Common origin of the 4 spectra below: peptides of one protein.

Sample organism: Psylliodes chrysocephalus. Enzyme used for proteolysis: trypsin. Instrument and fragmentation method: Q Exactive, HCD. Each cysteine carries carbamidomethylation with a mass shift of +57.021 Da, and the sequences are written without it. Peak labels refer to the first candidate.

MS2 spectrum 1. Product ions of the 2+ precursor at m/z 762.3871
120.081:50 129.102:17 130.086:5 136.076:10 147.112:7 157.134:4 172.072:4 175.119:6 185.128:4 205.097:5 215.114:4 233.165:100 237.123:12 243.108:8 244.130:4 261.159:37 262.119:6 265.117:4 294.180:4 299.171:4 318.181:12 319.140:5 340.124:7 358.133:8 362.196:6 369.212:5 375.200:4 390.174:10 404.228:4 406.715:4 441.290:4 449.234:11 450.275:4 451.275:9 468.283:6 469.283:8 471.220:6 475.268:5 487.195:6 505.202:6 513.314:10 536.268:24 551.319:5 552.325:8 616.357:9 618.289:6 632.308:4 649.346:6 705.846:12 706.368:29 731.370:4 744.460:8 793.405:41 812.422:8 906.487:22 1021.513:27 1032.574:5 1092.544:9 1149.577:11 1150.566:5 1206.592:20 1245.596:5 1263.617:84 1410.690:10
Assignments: F immonium at 120.08, y1-H2O at 129.10, y1-NH3 at 130.09, y1 at 147.11, GGG internal at 172.07, FG internal at 205.10, a2 at 233.17, GGGA internal at 243.11, y2-NH3 at 244.13, b2 at 261.16, FGG internal at 262.12, b3 at 318.18, FGGG internal at 319.14, b4 at 375.20, y4 at 449.23, y5 at 536.27, b7 at 618.29, y14(2+) at 632.31, y6 at 649.35, y15(2+) at 705.85, y7 at 706.37, b8 at 731.37, y8 at 793.41, y9 at 906.49, y10 at 1021.51, y11 at 1092.54, y12 at 1149.58, y13 at 1206.59, b14-H2O at 1245.60, b14 at 1263.62, y15 at 1410.69
Candidate: IFGGGADLSGLSSTNK
Assignment confidence: 99%

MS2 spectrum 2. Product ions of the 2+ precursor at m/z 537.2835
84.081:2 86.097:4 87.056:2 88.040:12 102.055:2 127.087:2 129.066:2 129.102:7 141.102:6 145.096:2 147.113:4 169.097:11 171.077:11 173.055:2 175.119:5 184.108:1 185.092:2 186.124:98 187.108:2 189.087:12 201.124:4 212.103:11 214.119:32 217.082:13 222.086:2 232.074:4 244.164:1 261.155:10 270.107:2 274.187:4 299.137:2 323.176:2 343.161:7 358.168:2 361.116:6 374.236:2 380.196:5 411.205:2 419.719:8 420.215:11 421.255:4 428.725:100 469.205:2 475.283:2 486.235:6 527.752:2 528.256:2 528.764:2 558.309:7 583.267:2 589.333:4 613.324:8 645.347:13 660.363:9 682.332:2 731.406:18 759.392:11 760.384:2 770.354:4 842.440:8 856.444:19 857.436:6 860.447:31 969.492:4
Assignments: K-NH3 immonium at 84.08, L/I immonium at 86.10, a1 at 87.06, E immonium at 102.06, y1-H2O at 129.10, y1 at 147.11, a2 at 186.12, b2 at 214.12, y2 at 261.16, b3 at 343.16, y3 at 374.24, y4 at 475.28, p-NH3(2+) at 528.76, y5 at 589.33, y6 at 660.36, y7 at 731.41, y8-H2O at 842.44, y8 at 860.45
Candidate: NVEAANTINK
Assignment confidence: 99%

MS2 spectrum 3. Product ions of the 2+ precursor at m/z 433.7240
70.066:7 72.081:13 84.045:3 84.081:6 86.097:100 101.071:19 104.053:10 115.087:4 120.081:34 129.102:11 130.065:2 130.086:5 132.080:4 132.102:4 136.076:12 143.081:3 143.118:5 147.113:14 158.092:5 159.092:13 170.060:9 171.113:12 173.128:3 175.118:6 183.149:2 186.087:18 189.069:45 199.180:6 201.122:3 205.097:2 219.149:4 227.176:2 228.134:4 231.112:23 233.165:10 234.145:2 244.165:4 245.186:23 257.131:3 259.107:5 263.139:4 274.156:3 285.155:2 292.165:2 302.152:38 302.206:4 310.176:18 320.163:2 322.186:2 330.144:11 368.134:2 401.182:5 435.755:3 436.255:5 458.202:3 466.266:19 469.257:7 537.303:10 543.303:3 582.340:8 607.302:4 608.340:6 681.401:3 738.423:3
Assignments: V immonium at 72.08, a1 at 84.05, K-NH3 immonium at 84.08, Q immonium at 101.07, F immonium at 120.08, y1-H2O at 129.10, y1-NH3 at 130.09, Y immonium at 136.08, y1 at 147.11, AGV internal at 228.13, a2 at 231.11, b2 at 259.11, y2-H2O at 292.17, a3 at 302.15, y2 at 310.18, GVY internal at 320.16, b3 at 330.14, b4 at 401.18, b5 at 458.20, y4 at 466.27, y5 at 537.30, y6 at 608.34
Candidate: (pyro)-QFAAGVYK
Assignment confidence: 99%

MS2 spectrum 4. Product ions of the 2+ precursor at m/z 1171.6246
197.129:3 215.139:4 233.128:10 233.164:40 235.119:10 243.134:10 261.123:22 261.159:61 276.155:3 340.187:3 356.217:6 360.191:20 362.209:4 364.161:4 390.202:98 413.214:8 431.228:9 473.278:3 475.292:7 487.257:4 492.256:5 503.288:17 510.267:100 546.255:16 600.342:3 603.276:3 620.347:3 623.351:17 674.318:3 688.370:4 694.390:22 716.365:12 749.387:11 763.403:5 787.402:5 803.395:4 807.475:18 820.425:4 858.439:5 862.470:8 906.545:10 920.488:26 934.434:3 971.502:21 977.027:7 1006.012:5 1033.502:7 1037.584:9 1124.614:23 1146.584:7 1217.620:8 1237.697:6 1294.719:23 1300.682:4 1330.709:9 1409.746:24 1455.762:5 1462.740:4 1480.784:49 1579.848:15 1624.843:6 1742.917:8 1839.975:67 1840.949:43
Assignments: LE-CO internal at 215.14, PY-CO internal at 233.13, a2 at 233.16, PH internal at 235.12, LE internal at 243.13, PY internal at 261.12, b2 at 261.16, y2 at 276.16, ELP internal at 340.19, LEL internal at 356.22, PYV internal at 360.19, a3 at 362.21, PHE internal at 364.16, b3 at 390.20, y3 at 413.21, PYVA internal at 431.23, LPYV internal at 473.28, a4 at 475.29, y4-H2O at 492.26, b4 at 503.29, y4 at 510.27, PYVAD internal at 546.26, b5 at 600.34, PYVADG internal at 603.28, y5 at 623.35, y6 at 694.39, b6 at 763.40, y7 at 807.48, b7 at 862.47, y8 at 906.55, y17(2+) at 920.49, y18(2+) at 977.03, y9 at 1037.58, y10 at 1124.61, y11 at 1237.70, y12 at 1294.72, y13 at 1409.75, y14 at 1480.78, y15 at 1579.85, y16 at 1742.92, y17 at 1839.98
Candidate: FLELPYVADGLSMVIALPHEK
Assignment confidence: 99%

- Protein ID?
  Serpin domain-containing protein (PSYICH_LOCUS8965, A0A9P0GFL0).

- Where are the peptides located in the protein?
  QFAAGVYK (33-40), NVEAANTINK (147-156), FLELPYVADGLSMVIALPHEK (238-258), IFGGGADLSGLSSTNK (309-324).

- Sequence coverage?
  They cover 14% of the protein, 55 of its 397 residues.